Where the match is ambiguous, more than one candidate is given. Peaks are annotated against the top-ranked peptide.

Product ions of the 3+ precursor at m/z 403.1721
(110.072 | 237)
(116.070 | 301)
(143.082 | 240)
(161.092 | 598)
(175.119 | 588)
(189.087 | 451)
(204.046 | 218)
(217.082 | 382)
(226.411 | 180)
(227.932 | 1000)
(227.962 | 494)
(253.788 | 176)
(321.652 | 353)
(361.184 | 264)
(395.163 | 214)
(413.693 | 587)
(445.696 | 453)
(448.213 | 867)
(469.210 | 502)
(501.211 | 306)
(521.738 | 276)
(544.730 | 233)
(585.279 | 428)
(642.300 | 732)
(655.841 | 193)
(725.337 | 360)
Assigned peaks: Imm-H = 110.072, a2 = 161.092, y1 = 175.119, b2 = 189.087, internal SE = 217.082, y6^2+ = 321.652, y3 = 361.184, y7^2+ = 395.163, y8-CH4SO^2+ = 413.693, y8^2+ = 445.696, y4 = 448.213, y9-H2O^2+ = 501.211, y10-H2O^2+ = 544.730, y5 = 585.279, y6 = 642.300, y7-CH4SO = 725.337
Proposed sequence: TSETM[+15.9949]GHSADR
Confidence: 99%
Modified residues: oxidation on M5
Molecular formula: C45H74N16O21S
Theoretical neutral mass: 1206.4935 Da
Precursor mass error: +0.8 ppm
Matched intensity: 66%
Bond coverage: 8 of 10
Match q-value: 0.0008
Measured neutral mass: 1206.494 Da
Peptide ends: one end was not made by the enzyme

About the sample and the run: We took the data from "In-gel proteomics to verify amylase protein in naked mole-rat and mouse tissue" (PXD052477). The study's record names Mus musculus and Heterocephalus glaber. The sample: extract: in-gel tryptic digest. The peptides result from digestion with trypsin. Fragmentation by HCD; spectra measured on Orbitrap Exploris 480.